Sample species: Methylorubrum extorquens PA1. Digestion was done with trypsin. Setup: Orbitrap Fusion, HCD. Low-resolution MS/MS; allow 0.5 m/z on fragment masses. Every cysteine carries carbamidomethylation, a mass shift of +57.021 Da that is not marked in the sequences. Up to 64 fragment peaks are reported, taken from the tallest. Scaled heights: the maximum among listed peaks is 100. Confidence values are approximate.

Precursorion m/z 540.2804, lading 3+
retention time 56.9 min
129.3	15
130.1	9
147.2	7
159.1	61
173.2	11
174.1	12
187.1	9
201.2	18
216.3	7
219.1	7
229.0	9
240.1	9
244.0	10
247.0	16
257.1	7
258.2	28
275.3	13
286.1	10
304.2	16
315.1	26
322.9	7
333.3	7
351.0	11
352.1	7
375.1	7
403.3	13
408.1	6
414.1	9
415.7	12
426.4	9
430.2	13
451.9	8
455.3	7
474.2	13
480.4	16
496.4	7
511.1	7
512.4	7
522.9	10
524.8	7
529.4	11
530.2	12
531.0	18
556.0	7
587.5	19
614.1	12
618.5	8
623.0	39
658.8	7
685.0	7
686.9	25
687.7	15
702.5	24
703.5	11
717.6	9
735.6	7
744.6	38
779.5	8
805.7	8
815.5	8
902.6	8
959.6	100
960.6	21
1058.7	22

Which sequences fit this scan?
MDGAWVGSIDIAQKK
Certainty: 99%

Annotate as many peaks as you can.
y1	147.2
imm. W	159.1
a2	219.1
b2	247.0
y2	275.3
b3-18	286.1
b3	304.2
y3	403.3
y11^3	415.7
y8^2	451.9
y9^2	480.4
y10^2	530.2
y5	587.5
y11^2	623.0
y13^2	686.9
y6	702.5
y6 M+1	703.5
y14-18^2	735.6
y14^2	744.6
y7	815.5
y8	902.6
y9	959.6
y9 M+1	960.6
y10	1058.7

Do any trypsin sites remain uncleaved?
1: after K14.

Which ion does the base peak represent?
What appears at m/z 959.6 is y9, namely the last 9 residues (GSIDIAQKK), charge 1+.

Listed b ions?
b2 and b3.